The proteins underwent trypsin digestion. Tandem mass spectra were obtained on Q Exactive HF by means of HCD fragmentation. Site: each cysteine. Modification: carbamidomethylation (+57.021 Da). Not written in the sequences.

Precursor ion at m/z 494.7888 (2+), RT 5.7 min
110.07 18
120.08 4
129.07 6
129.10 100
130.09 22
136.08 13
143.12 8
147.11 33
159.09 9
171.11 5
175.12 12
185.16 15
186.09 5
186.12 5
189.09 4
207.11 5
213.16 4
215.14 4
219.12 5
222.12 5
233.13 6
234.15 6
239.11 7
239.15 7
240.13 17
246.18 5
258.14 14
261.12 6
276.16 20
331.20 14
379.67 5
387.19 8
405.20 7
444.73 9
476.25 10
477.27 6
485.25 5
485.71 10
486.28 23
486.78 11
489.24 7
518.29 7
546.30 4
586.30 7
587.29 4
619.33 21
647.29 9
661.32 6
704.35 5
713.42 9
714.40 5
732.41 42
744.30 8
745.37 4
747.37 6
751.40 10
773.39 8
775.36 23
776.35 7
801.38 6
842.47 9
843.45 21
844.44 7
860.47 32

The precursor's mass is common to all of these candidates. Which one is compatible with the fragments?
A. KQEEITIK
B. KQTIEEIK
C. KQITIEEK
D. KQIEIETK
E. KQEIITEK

Best fit: C

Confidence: 99%
Fragment annotation:
129.10 → y1-H2O
732.41 → y6
147.11 → y1
860.47 → y7
130.09 → y1-NH3
619.33 → y5
843.45 → y7-NH3
276.16 → y2
240.13 → b2-NH3
258.14 → y2-H2O
713.42 → b6
842.47 → b7
387.19 → y3-H2O
405.20 → y3
518.29 → y4
239.15 → b2-H2O
714.40 → y6-H2O